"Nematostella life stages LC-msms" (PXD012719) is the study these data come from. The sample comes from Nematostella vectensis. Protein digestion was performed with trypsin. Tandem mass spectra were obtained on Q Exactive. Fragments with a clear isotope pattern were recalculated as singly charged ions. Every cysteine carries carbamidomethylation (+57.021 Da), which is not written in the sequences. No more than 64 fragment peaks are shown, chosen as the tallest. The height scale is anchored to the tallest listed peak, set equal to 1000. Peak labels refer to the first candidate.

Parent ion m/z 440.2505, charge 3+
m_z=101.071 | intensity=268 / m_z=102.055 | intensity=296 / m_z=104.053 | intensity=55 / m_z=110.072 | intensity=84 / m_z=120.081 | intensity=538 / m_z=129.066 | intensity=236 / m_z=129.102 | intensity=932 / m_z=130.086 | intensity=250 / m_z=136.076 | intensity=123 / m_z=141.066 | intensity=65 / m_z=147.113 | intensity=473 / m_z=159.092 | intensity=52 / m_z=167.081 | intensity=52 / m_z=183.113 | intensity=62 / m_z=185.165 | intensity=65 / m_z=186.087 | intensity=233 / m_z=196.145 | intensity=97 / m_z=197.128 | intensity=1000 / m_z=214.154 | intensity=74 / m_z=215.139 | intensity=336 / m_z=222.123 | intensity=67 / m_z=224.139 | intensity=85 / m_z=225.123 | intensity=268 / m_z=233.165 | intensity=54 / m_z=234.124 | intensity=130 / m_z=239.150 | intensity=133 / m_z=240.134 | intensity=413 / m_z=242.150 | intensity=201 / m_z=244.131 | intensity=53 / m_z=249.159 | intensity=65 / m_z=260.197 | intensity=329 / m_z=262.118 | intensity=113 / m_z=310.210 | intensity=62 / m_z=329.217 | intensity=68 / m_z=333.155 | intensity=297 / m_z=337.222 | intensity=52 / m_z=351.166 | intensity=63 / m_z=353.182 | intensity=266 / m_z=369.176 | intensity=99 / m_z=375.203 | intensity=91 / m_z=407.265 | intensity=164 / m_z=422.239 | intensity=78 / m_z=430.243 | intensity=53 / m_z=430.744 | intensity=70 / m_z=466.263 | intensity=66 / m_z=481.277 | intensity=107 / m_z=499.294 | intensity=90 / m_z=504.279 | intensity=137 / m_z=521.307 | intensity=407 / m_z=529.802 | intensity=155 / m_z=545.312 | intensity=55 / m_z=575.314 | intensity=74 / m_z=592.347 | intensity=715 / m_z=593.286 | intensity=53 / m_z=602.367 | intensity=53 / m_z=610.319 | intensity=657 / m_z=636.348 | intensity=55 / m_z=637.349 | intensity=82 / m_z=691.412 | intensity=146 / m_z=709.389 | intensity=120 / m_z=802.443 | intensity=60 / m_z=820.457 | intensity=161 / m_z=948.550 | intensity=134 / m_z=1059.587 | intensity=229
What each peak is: 147.113 = y1 +K | 260.197 = y2 +L | 407.265 = y3 +F | 521.307 = y4 +N | 592.347 = y5 +A | 691.412 = y6 +V | 820.457 = y7 +E | 948.550 = y8 +K | 129.102 = y1-H2O | 130.086 = y1-NH3 | 504.279 = y4-NH3 | 575.314 = y5-NH3 | 802.443 = y7-H2O | 466.263 = y8-NH3^2 | 1059.587 = y9-NH3 | 529.802 = y9-H2O^2 | 225.123 = b2-H2O | 353.182 = b3-H2O | 481.277 = b4-H2O | 610.319 = b5-H2O | 709.389 = b6-H2O | 102.055 = a1 | 215.139 = a2 | 186.087 = internal AN | 214.154 = internal IQ-CO | 234.124 = internal NF-CO | 242.150 = internal IQ | 262.118 = internal NF | 333.155 = internal ANF | 375.203 = internal NFL | 101.071 = immonium Q | 120.081 = immonium F
Peptide call: EIQKEVANFLK, firm
Modified residues: none
Theoretical neutral mass: 1317.7293 Da
Precursor error: +0.3 ppm
Observed mass: 1317.730 Da